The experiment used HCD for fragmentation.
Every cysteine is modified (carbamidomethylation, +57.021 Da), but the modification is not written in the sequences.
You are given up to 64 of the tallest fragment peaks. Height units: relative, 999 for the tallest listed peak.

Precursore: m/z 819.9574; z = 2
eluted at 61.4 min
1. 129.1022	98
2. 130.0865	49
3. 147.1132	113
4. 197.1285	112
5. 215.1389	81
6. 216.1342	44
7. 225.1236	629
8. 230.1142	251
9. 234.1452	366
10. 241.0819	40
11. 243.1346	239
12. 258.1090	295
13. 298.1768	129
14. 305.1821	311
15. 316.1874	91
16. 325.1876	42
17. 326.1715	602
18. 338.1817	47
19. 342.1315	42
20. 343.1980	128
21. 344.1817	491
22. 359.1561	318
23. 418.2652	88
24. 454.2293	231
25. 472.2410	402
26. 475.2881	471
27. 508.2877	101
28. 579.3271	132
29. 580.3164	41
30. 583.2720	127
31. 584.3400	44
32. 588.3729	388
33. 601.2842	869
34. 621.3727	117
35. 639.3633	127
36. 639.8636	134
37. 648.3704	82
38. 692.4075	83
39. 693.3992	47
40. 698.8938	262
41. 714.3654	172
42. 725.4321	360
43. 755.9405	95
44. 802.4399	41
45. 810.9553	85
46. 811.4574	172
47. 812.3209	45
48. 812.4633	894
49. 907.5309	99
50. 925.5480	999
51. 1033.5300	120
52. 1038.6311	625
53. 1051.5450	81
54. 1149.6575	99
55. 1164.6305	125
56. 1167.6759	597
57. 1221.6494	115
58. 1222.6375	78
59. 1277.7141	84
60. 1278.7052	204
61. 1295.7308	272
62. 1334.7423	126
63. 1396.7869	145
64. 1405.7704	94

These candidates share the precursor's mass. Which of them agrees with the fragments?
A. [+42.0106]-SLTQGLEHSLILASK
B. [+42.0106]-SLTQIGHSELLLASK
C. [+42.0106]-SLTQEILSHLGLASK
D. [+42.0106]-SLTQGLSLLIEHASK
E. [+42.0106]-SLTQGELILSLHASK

Result: C, [+42.0106]-SLTQEILSHLGLASK. Counting the matched b and y ions gives 16 for A, 16 for B, 26 for C, 14 for D and 14 for E.

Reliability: confident, 99%
Peak identities:
129.1022,y1-H2O
130.0865,y1-NH3
147.1132,y1
215.1389,a2
216.1342,y2-H2O
225.1236,b2-H2O
230.1142,int(TQ)
234.1452,y2
243.1346,b2
258.1090,int(QE)
305.1821,y3
316.1874,a3
325.1876,int(LTQ-H2O)
326.1715,b3-H2O
338.1817,int(LSH)
343.1980,int(LTQ)
344.1817,b3
359.1561,int(TQE)
418.2652,y4
454.2293,b4-H2O
472.2410,b4
475.2881,y5
583.2720,b5-H2O
584.3400,y11++
588.3729,y6
601.2842,b5
639.3633,y12-H2O++
639.8636,y12-NH3++
648.3704,y12++
698.8938,y13++
714.3654,b6
725.4321,y7
810.9553,p-H2O++
812.4633,y8
907.5309,y9-H2O
925.5480,y9
1033.5300,b9-H2O
1038.6311,y10
1051.5450,b9
1149.6575,y11-H2O
1164.6305,b10
1167.6759,y11
1221.6494,b11
1277.7141,y12-H2O
1278.7052,y12-NH3
1295.7308,y12
1334.7423,b12
1396.7869,y13
1405.7704,b13